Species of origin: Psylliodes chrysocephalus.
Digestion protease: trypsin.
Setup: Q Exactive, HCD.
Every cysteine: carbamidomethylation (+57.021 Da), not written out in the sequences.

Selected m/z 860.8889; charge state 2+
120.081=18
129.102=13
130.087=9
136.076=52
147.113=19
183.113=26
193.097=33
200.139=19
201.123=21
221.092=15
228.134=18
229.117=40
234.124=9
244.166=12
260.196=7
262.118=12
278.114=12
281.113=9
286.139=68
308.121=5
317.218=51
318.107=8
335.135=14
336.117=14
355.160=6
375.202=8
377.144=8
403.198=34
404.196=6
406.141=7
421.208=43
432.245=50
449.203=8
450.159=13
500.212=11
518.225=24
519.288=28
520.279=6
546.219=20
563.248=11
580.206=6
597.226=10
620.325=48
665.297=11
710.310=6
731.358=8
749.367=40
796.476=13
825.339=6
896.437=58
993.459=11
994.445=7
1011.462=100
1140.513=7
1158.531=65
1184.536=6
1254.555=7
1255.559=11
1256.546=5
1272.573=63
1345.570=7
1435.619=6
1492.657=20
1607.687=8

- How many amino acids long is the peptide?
  Its length is 15 residues.

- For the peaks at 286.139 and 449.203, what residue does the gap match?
  Observed difference: 163.064. Matching residue: tyrosine (Y). Residue mass: 163.063.

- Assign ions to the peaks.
  y1	147.113
y2	260.196
y3	317.218
y4	432.245
y6	620.325
y7	749.367
y8	896.437
y9	1011.462
y10	1158.531
y11	1272.573
y13	1492.657
y14	1607.687
b2	229.117
b3	286.139
b4	449.203
b5	563.248
b6	710.310
b7	825.339
y1-H2O	129.102
y1-NH3	130.087
y7-H2O	731.358
y9-H2O	993.459
y10-H2O	1140.513
y11-H2O	1254.555
b5-NH3	546.219
a2	201.123
a4	421.208
GY-CO internal	193.097
GY internal	221.092
NF-CO internal	234.124
NF internal	262.118
YN internal	278.114
GYN internal	335.135
DGY internal	336.117
NFD internal	377.144
DGYN internal	450.159
F immonium	120.081
Y immonium	136.076

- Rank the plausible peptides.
  1. LDGYNFDFETSN[Deamidated]GIK 99%

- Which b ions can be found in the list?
  b2, b3, b4, b5, b6 and b7.